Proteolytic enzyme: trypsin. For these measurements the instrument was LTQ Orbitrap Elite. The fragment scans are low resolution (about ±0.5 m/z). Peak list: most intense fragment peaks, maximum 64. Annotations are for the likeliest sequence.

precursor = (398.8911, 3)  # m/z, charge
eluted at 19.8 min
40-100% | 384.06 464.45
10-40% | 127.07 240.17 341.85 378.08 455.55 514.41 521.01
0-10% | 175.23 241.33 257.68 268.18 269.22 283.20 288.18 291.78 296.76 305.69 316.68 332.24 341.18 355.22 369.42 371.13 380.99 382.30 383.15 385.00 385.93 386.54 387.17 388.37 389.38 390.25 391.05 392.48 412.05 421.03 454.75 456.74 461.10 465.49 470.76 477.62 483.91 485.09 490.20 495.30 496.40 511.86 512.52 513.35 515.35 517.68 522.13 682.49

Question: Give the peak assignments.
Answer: 514.41 (y4) | 682.49 (y6 +PA) | 392.48 (y7^2 +T) | 421.03 (y8^2 +G) | 464.45 (y9^2 +S) | 521.01 (y10^2 +L) | 268.18 (b2 +[Carbamidomethyl]-PL) | 355.22 (b3 +S) | 513.35 (b5 +GT) | 305.69 (b6^2 +P) | 455.55 (y9-H2O^2) | 495.30 (b5-H2O) | 127.07 (a1) | 240.17 (a2) | 496.40 (b5-H2O+i) | 515.35 (y4+i)

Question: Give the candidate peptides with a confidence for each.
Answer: [Carbamidomethyl]-PLSGTPAPNKR
Estimated probability: 85%
Not ruled out: other (15%)

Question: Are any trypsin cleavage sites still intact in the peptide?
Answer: 1 missed, following K10.

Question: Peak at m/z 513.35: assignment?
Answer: m/z 513.35: b5, the first 5 residues (PLSGT), charge 1+.

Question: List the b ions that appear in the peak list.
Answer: b2, b3, b5 and b6.

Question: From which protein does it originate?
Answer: Myozenin-1 (Myoz1, Q9JK37), residues 2 to 12.